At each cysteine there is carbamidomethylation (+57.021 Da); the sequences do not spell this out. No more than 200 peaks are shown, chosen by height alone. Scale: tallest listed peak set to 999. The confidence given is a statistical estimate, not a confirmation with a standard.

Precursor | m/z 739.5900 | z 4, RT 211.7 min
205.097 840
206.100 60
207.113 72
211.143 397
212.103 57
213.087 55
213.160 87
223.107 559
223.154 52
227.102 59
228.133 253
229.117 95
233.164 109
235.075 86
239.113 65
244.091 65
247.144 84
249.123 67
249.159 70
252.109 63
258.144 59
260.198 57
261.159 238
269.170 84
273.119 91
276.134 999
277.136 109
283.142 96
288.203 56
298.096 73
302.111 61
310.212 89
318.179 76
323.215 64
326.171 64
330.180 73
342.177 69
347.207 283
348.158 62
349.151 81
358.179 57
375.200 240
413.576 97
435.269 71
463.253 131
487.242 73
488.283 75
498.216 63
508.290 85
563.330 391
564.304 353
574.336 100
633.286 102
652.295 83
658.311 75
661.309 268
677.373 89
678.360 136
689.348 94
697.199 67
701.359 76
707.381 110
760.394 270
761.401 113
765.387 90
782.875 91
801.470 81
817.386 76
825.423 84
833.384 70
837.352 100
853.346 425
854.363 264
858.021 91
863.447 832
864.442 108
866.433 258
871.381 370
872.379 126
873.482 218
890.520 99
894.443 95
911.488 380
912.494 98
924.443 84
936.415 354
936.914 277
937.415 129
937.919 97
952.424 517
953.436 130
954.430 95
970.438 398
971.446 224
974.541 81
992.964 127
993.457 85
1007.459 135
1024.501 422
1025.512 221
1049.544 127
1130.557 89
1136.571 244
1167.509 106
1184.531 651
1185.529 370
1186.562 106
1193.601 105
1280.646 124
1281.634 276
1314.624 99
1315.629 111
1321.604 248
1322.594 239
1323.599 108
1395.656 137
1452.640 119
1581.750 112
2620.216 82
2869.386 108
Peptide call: NSVCHTATVIANSFMHCGTTSDQFLR at M+1
ID confidence: 0.90
Formula: C123H192N38O41S3; Monoisotopic mass: 2953.3269 Da; Matched intensity: 37%; Backbone bonds with an ion: 13 of 25; Protein match: 26S proteasome non-ATPase regulatory subunit 1 (PSMD1, Q99460); Location: 362-387; Organism: Homo sapiens; Neutral mass: 2954.331 Da (M+1 peak); Stretches of unproven order: N1-T8, A11-F14, G18-T19, L25-R26
Matched peaks:
* 1184.531 = y(10)
* 952.424 = b(9)-H2O
* 853.346 = b(8)-H2O
* 1024.501 = y(9)
* 970.438 = b(9)
* 563.330 = y(4)
* 871.381 = b(8)
* 1185.529 = y(10) M+1
* 936.415 = y(16)(2+)
* 936.914 = y(16)(2+) M+1
* 661.309 = y(11)(2+)
* 854.363 = b(8)-NH3
* 866.433 = y(7)
* 1321.604 = y(11)
* 1136.571 = b(11)-H2O
* 971.446 = b(9) M+1
* 1025.512 = y(9) M+1
* 678.360 = y(5)
* 937.415 = y(16)(2+) M+2
* 992.964 = y(17)(2+)
* 872.379 = b(8) M+1
* 1452.640 = y(12)
* 1167.509 = y(10)-NH3
* 937.919 = y(16)(2+) M+3
* 283.142 = b(3)-H2O
* 273.119 = internal ANS
* 765.387 = y(6)
* 993.457 = y(17)(2+) M+1
* 652.295 = y(11)-H2O(2+)
* 349.151 = internal NSF
* 817.386 = b(15)(2+)
* 435.269 = y(3)
* 498.216 = internal VCHT
* 288.203 = y(2)

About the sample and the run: Species sampled: Homo sapiens. Primary stromal cell lysates mixed with a heavy SILAC spike-in standard, digested, fractionated into about 6 fractions and analysed by LC-MS/MS on a Q Exactive Orbitrap. Sample details: material: eutopic endometrial stromal cells; clinical group: control (no endometriosis); method: SILAC spike-in standard, Q Exactive LC-MS/MS. Cleaved with trypsin. The method of fragmentation was HCD.